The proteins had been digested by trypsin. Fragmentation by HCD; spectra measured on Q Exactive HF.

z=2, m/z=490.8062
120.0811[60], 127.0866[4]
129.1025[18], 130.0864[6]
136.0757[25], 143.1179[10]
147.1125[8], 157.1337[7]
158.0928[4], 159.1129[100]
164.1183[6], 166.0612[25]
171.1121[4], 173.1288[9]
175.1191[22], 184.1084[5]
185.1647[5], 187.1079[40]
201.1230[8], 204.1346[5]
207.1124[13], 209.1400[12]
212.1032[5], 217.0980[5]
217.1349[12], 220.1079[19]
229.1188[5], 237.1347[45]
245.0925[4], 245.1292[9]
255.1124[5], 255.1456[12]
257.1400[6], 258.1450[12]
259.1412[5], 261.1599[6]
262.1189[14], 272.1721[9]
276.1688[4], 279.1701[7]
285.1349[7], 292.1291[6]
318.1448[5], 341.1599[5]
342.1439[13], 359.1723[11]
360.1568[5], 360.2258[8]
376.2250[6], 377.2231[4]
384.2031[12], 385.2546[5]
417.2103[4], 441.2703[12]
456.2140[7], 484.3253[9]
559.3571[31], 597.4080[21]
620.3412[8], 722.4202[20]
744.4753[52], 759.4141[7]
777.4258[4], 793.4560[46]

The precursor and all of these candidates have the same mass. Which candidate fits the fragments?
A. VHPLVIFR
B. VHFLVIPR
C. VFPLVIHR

VHFLVIPR, listed as B. Matched b and y ions per candidate: 4 for A, 9 for B and 2 for C.

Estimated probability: 99%
Fragment matches: 120.08 is Imm-F, 744.48 is y6, 237.13 is b2, 175.12 is y1, 597.41 is y5, 255.15 is y2-NH3, 209.14 is a2, 384.20 is b3, 441.27 is y7++, 272.17 is y2, 484.33 is y4, 360.23 is internal FLV, 385.25 is y3, 158.09 is y1-NH3